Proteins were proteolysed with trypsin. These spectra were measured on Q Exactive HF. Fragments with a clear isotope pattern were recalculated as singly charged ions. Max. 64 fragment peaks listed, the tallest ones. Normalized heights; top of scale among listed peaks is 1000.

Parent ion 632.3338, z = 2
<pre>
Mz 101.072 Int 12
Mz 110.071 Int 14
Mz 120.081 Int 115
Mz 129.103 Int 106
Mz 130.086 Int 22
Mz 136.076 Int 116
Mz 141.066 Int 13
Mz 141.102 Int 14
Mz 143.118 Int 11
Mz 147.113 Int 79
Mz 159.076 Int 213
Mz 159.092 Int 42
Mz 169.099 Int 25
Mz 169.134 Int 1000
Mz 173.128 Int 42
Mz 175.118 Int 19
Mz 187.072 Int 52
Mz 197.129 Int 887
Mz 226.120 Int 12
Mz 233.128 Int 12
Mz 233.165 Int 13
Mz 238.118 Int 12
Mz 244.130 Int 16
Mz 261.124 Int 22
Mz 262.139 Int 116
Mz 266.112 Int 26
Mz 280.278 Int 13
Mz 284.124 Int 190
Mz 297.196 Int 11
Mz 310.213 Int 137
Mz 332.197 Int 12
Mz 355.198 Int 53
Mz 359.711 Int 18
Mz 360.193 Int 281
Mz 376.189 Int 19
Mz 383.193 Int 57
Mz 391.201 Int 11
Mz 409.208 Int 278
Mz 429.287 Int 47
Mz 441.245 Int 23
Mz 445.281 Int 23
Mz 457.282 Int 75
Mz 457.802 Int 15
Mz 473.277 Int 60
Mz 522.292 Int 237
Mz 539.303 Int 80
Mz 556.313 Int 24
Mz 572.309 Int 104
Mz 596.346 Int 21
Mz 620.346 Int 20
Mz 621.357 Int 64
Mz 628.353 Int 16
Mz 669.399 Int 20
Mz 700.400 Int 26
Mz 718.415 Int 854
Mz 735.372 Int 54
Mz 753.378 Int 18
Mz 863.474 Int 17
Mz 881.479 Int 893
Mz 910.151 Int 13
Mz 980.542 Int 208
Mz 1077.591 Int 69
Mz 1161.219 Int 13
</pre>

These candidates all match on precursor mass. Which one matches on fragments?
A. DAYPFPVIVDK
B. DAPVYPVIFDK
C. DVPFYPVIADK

Select B (DAPVYPVIFDK).

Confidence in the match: very strong
Ion assignments: F immonium = 120.08 | y1-H2O = 129.10 | y1-NH3 = 130.09 | Y immonium = 136.08 | internal AP-CO = 141.10 | y1 = 147.11 | a2 = 159.08 | internal AP = 169.10 | internal PV-CO = 169.13 | b2 = 187.07 | internal PV = 197.13 | internal YP-CO = 233.13 | y2-H2O = 244.13 | internal YP = 261.12 | y2 = 262.14 | b3-H2O = 266.11 | b3 = 284.12 | internal PVI = 310.21 | a4 = 355.20 | y6²⁺ = 359.71 | internal PVY = 360.19 | internal IFD = 376.19 | b4 = 383.19 | y3-H2O = 391.20 | y3 = 409.21 | y7²⁺ = 441.25 | internal PVIF = 457.28 | internal YPVI = 473.28 | y4 = 522.29 | y9²⁺ = 539.30 | internal PVYPV = 556.31 | internal PVIFD = 572.31 | y5 = 621.36 | internal PVYPVI = 669.40 | y6-H2O = 700.40 | y6 = 718.42 | y7-H2O = 863.47 | y7 = 881.48 | y8 = 980.54 | y9 = 1077.59